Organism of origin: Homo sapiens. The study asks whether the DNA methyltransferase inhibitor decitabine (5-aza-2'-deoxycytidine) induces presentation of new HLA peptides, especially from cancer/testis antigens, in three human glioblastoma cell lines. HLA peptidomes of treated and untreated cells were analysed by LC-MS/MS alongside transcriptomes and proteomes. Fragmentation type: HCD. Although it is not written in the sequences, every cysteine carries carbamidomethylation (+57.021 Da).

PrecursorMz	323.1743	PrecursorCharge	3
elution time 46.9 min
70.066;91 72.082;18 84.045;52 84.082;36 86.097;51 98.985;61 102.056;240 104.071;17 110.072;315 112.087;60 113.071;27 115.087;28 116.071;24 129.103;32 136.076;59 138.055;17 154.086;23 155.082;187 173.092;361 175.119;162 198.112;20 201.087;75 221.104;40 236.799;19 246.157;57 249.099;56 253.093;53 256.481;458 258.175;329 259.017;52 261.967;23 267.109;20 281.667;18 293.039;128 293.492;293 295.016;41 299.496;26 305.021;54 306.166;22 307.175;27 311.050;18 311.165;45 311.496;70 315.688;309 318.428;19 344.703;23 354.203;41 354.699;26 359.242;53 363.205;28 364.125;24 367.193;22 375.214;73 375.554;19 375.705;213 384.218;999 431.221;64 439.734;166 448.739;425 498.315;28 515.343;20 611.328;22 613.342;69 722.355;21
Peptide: AEHDRIAR (confidence 0.99)
Modified residues: none | Elemental formula: C39H66N16O13 | Share of listed intensity explained: 73% | Cleavages seen: 7 of 7 | Protein match: Ubiquitin-conjugating enzyme E2 E3 (UBE2E3, Q969T4) | Protein's organism: Homo sapiens | Neutral mass: 966.501 Da | Order not shown by the fragments: none
Peaks accounted for: 84.045 = Imm-E-H2O; 86.097 = Imm-L/I; 102.056 = Imm-E; 110.072 = Imm-H; 112.087 = Imm-R-NH3; 173.092 = a2; 175.119 = y1; 201.087 = b2; 246.157 = y2; 249.099 = int(EH-H2O); 253.093 = int(HD); 256.481 = y6+++; 258.175 = y4++; 267.109 = int(EH); 299.496 = y7+++; 307.175 = y5-NH3++; 315.688 = y5++; 359.242 = y3; 375.214 = y6-H2O++; 375.705 = y6-NH3++; 384.218 = y6++; 439.734 = y7-H2O++; 448.739 = y7++; 498.315 = y4-NH3; 515.343 = y4; 613.342 = y5-NH3; 722.355 = b6